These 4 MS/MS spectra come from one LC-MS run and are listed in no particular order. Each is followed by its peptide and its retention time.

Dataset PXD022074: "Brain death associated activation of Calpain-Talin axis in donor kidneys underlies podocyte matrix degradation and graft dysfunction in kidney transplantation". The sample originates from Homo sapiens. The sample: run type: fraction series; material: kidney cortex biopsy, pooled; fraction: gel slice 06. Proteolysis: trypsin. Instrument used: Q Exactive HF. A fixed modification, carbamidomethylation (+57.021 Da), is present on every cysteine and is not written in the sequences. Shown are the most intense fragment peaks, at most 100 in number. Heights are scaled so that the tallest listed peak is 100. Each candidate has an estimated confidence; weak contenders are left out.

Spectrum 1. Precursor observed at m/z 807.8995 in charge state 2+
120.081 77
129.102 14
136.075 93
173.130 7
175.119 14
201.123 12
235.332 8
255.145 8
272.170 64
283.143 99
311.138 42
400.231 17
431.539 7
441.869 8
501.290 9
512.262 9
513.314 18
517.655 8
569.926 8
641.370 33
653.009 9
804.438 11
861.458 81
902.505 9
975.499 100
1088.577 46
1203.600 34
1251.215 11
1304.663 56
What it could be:
  FYTDLNGYQIQPR, very strong, 99%
Assigned peaks: immonium F at 120.081, immonium Y at 136.075, y1 at 175.119, y2-NH3 at 255.145, y2 at 272.170, a2 at 283.143, b2 at 311.138, y3 at 400.231, y4 at 513.314, y5 at 641.370, y6 at 804.438, y7 at 861.458, y8 at 975.499, y9 at 1088.577, y10 at 1203.600, y11 at 1304.663
tR = 50.6 min

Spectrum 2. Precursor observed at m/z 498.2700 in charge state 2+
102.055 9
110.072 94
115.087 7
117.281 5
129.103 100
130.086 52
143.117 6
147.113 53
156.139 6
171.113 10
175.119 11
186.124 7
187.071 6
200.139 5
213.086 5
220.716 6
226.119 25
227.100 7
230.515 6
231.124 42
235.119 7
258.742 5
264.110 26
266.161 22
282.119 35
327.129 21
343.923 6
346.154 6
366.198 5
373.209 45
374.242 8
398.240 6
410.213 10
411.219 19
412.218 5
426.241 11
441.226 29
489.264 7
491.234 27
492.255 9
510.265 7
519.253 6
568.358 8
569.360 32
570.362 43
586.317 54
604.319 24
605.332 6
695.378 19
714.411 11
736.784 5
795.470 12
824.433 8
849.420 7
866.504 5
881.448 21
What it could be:
  SGHKPDNIK, strong, 90%
Assigned peaks: immonium H at 110.072, y1-H2O at 129.103, y1-NH3 at 130.086, y1 at 147.113, b3-H2O at 264.110, b3 at 282.119, internal-PDN at 327.129, y3 at 374.242, b4 at 410.213, y7++ at 426.241, y4 at 489.264, y5 at 586.317, y6 at 714.411, b8 at 849.420
tR = 18.1 min

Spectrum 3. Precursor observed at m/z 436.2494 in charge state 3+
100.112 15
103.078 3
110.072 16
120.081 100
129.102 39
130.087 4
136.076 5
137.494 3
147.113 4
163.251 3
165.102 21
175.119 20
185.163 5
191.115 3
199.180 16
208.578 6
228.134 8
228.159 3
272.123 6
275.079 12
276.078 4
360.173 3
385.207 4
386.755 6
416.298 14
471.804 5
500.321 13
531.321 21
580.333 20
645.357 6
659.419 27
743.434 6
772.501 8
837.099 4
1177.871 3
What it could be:
  FCGGLIKDIKR, very strong, 99%
Assigned peaks: immonium F at 120.081, y1 at 175.119, internal-GGL at 228.134, internal-CGG at 275.079, y6++ at 386.755, y3 at 416.298, y8++ at 471.804, y9++ at 500.321, y4 at 531.321, y10++ at 580.333, y5 at 659.419, y6 at 772.501
tR = 39.7 min

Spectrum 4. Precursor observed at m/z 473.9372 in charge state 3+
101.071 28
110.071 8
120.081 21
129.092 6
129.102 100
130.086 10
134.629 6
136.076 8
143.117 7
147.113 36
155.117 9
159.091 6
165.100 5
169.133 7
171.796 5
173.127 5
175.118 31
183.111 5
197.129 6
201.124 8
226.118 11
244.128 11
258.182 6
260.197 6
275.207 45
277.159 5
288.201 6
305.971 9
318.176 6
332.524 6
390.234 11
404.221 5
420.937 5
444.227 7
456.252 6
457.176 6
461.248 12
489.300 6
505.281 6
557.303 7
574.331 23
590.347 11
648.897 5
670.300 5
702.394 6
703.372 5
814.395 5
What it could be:
  KFQGLQQTVDKK, very strong, 99%
Assigned peaks: immonium Q at 101.071, immonium F at 120.081, y1-H2O at 129.102, y1-NH3 at 130.086, y1 at 147.113, y2-NH3 at 258.182, y2 at 275.207, y3 at 390.234, b3 at 404.221, b4-NH3 at 444.227, b4 at 461.248, y4 at 489.300, b5-NH3 at 557.303, b5 at 574.331, y5 at 590.347, b6 at 702.394
tR = 27.0 min